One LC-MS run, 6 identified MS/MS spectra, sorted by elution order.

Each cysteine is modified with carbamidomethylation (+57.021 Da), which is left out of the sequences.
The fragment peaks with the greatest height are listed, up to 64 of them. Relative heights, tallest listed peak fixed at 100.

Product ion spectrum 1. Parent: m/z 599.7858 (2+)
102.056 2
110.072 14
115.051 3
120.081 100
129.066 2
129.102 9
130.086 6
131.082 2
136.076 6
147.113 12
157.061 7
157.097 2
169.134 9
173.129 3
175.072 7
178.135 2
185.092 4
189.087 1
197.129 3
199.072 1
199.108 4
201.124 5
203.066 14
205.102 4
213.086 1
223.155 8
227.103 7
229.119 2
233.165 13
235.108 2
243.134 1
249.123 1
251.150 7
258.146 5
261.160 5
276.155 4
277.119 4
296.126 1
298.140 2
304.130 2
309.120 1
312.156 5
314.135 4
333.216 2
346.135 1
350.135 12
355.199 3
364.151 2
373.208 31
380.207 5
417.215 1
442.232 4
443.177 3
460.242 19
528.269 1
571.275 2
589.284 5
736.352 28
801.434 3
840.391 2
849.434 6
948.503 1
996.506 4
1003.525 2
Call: SDFIFESPEK (confident, 99%)
Calculated mass: 1197.5554 Da | Share of listed intensity explained: 74% | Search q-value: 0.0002 | Neutral mass: 1197.557 Da
Peaks accounted for: 102.056 = E immonium, 120.081 = F immonium, 129.102 = y1-H2O+, 130.086 = y1-NH3+, 147.113 = y1+, 157.097 = int. SP-CO, 175.072 = a2+, 185.092 = int. SP, 199.108 = int. PE-CO, 203.066 = b2+, 227.103 = int. PE, 233.165 = int. FI-CO, 249.123 = int. FE-CO, 258.146 = y2-H2O+, 261.160 = int. FI, 276.155 = y2+, 277.119 = int. FE, 296.126 = int. ESP-H2O, 314.135 = int. ESP, 350.135 = b3+, 355.199 = y3-H2O+, 364.151 = int. FES, 373.208 = y3+, 442.232 = y4-H2O+, 443.177 = int. ESPE, 460.242 = y4+, 571.275 = y5-H2O+, 589.284 = y5+, 736.352 = y6+, 849.434 = y7+, 996.506 = y8+

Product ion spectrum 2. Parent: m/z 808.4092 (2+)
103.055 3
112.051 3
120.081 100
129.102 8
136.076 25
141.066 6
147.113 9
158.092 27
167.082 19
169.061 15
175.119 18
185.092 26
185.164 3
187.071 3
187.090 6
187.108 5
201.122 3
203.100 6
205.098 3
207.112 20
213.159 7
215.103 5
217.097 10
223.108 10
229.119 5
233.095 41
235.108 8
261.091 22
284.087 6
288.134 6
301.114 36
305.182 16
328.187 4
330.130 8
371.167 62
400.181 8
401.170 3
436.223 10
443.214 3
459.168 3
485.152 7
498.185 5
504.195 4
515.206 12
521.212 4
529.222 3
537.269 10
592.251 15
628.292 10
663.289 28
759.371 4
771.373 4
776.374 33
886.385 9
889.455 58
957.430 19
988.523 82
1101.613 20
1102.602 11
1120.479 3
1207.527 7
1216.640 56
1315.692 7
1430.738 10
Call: NADVDIVIIAACGER (confident, 99%)
Calculated mass: 1614.8036 Da | Share of listed intensity explained: 51% | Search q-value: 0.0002 | Neutral mass: 1614.804 Da
Peaks accounted for: 158.092 = a2+, 169.061 = b2-NH3+, 175.119 = y1+, 185.164 = int. IV-CO, 187.071 = int. AD, 187.108 = int. DV-CO, 201.122 = int. DI-CO, 213.159 = int. IV, 215.103 = int. DV, 229.119 = int. DI, 284.087 = b3-NH3+, 301.114 = b3+, 328.187 = int. VDI, 330.130 = int. DVD, 400.181 = b4+, 401.170 = int. ADVD, 436.223 = y8-H2O++, 443.214 = int. DVDI, 498.185 = b5-NH3+, 504.195 = y4-NH3+, 515.206 = b5+, 521.212 = y4+, 592.251 = y5+, 628.292 = b6+, 663.289 = y6+, 776.374 = y7+, 889.455 = y8+, 988.523 = y9+, 1101.613 = y10+, 1216.640 = y11+, 1315.692 = y12+, 1430.738 = y13+
Another precursor seems to contribute: EMFSYADSFTMSAK [z=2] - 147.113 = y1+, 261.091 = b2+, 305.182 = y3+, 537.269 = y5+, 771.373 = y7+, 957.430 = y9+, 1207.527 = y11+

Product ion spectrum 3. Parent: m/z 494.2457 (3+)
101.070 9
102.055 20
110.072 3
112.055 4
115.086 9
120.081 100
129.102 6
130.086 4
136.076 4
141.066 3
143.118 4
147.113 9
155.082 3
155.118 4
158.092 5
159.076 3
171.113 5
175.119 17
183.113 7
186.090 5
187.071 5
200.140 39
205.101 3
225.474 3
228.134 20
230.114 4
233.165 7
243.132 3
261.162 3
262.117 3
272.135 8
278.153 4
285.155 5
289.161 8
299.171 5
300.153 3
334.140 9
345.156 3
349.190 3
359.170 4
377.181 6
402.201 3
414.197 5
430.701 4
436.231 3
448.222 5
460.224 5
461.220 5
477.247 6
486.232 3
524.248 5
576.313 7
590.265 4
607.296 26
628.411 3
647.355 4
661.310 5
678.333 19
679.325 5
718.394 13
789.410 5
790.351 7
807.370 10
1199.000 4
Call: NLGEFLEANGFNR (confident, 99%)
Calculated mass: 1479.7106 Da | Share of listed intensity explained: 65% | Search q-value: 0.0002 | Neutral mass: 1479.715 Da
Peaks accounted for: 102.055 = E immonium, 120.081 = F immonium, 143.118 = int. LG-CO, 158.092 = y1-NH3+, 159.076 = int. GE-CO, 171.113 = int. LG, 175.119 = y1+, 187.071 = int. GE, 200.140 = a2+, 228.134 = b2+, 233.165 = int. FL-CO, 243.132 = int. LE, 261.162 = int. FL, 262.117 = int. FN, 272.135 = y2-NH3+, 285.155 = b3+, 289.161 = y2+, 300.153 = int. LGE, 334.140 = int. GEF, 414.197 = b4+, 436.231 = y3+, 590.265 = y5-NH3+, 607.296 = y5+, 661.310 = y6-NH3+, 678.333 = y6+, 790.351 = y7-NH3+, 807.370 = y7+
Another precursor seems to contribute: FTQFAVAAAVQAMK [z=3] - 147.113 = y1+, 278.153 = y2+, 349.190 = y3+, 377.181 = b3+, 477.247 = y4+, 524.248 = b4+, 576.313 = y5+, 647.355 = y6+, 718.394 = y7+

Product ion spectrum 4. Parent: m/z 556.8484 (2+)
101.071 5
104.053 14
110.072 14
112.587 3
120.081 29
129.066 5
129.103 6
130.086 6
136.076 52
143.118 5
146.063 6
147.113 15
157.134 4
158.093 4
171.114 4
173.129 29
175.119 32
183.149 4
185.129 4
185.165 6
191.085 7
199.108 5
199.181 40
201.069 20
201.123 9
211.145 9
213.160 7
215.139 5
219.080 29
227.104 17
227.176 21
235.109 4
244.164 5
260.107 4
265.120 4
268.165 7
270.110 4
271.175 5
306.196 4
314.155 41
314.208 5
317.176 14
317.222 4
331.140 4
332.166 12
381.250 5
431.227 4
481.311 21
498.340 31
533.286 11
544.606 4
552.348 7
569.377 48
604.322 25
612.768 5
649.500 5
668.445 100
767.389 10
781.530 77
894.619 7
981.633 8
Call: MSIIVAPLLR (confident, 99%)
Calculated mass: 1111.6787 Da | Share of listed intensity explained: 67% | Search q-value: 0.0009 | Neutral mass: 1111.682 Da
Peaks accounted for: 104.053 = M immonium, 143.118 = int. VA-CO, 158.093 = y1-NH3+, 171.114 = int. VA, 173.129 = int. SI-CO, 175.119 = y1+, 183.149 = int. PL-CO, 185.165 = int. IV-CO, 191.085 = a2+, 199.181 = int. II-CO, 201.069 = b2-H2O+, 201.123 = int. SI, 211.145 = int. PL, 213.160 = int. IV, 219.080 = b2+, 227.176 = int. II, 268.165 = int. VAP, 271.175 = y2-NH3+, 314.155 = b3-H2O+, 314.208 = int. SII, 332.166 = b3+, 381.250 = int. IVAP, 481.311 = y4-NH3+, 498.340 = y4+, 552.348 = y5-NH3+, 569.377 = y5+, 668.445 = y6+, 781.530 = y7+, 894.619 = y8+

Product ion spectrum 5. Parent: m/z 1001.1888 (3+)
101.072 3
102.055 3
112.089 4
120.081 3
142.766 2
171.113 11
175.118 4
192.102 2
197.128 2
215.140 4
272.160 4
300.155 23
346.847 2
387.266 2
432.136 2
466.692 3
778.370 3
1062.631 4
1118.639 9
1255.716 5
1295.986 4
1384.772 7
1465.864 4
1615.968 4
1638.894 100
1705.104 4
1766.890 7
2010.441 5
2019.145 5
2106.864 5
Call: LGEITGMDAFSLQPSAGAHGEFTALLVIR (probable, 90%)
Calculated mass: 3000.5379 Da | Share of listed intensity explained: 68% | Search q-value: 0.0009 | Neutral mass: 3000.545 Da
Peaks accounted for: 101.072 = Q immonium, 102.055 = E immonium, 120.081 = F immonium, 171.113 = b2+, 175.118 = y1+, 197.128 = int. IT-H2O, 215.140 = int. IT, 272.160 = a3+, 300.155 = b3+, 387.266 = y3+, 1255.716 = y11+, 1638.894 = y16+

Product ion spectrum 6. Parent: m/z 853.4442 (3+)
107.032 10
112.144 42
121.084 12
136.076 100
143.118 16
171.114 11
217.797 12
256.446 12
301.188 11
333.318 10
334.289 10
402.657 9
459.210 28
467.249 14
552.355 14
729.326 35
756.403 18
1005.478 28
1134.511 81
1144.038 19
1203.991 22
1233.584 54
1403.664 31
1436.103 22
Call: LTDEIALLQSAGIVEYLNNYYR (probable, 90%)
Calculated mass: 2557.3064 Da | Share of listed intensity explained: 60% | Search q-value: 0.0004 | Neutral mass: 2557.311 Da
Peaks accounted for: 136.076 = Y immonium, 459.210 = b4+, 729.326 = y5+, 756.403 = b7+, 1005.478 = y7+, 1134.511 = y8+, 1233.584 = y9+, 1403.664 = y11+

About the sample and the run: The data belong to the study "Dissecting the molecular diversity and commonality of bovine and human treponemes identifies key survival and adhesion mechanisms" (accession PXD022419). The sample: organism: Treponema pedis; material: cell pellet. Digestion enzyme: trypsin. The data come from Q Exactive.